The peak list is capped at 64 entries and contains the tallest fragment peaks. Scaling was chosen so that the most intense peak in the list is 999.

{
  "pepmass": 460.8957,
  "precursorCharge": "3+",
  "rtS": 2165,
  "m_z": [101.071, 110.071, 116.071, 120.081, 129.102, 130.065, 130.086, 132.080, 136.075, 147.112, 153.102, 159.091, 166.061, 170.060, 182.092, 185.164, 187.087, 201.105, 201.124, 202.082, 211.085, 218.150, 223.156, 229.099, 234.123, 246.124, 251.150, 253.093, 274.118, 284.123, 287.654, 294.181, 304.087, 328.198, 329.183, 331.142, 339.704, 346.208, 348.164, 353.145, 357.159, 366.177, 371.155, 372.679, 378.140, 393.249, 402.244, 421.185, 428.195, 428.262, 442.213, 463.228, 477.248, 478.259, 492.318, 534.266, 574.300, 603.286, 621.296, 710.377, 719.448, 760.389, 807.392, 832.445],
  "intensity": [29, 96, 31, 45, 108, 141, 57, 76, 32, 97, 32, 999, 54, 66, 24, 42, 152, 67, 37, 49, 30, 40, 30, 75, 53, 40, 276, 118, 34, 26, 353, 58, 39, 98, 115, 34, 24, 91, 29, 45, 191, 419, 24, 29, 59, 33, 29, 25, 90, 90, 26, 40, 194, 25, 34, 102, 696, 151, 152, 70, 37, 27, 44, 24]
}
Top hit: IHDPASWPMQAK
Estimated probability: 99%
Alternatives: none in contention
Calculated mass: 1379.6656 Da | Precursor mass error: -0.2 ppm | Share of listed intensity explained: 76% | Backbone bonds with an ion: 10 of 11 | Order taken from the database: I1-H2
Fragment assignments: 101.071 imm Q, 110.071 imm H, 129.102 y1-H2O, 130.086 y1-NH3, 147.112 y1, 159.091 imm W, 201.105 int PM-CO, 201.124 y2-NH3, 218.150 y2, 223.156 a2, 229.099 int PM, 246.124 int SW-CO, 251.150 b2, 253.093 int HD, 274.118 int SW, 284.123 int DPA, 287.654 y5(2+), 328.198 y3-H2O, 329.183 y3-NH3, 331.142 int MQA, 346.208 y3, 348.164 b3-H2O, 357.159 int PMQ, 366.177 b3, 371.155 int DPAS, 421.185 int HDPA, 428.195 int PMQA, 463.228 b4, 477.248 y4, 534.266 b5, 574.300 y5, 603.286 b6-H2O, 621.296 b6

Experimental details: The biological material was derived from Maribacter sp. MAR_2009_72. The study asks how particle-associated Maribacter strains degrade laminarin without a canonical polysaccharide utilization locus. Maribacter sp. MAR_2009_72 was grown on limiting casamino acids alone or with added laminarin, glucose or galactose, in triplicate cultures, and whole-cell proteomes were compared. Recorded for this sample: strain: MAR_2009_72 (DSM 29384); material: cells; medium: HaHa_100V with 0.3 g/L casamino acids; treatment: galactose; dose: 2 g/L; time: harvest at OD600 0.25. Digest: trypsin. Mass spectrometer: Q Exactive HF. Fragmentation method: HCD.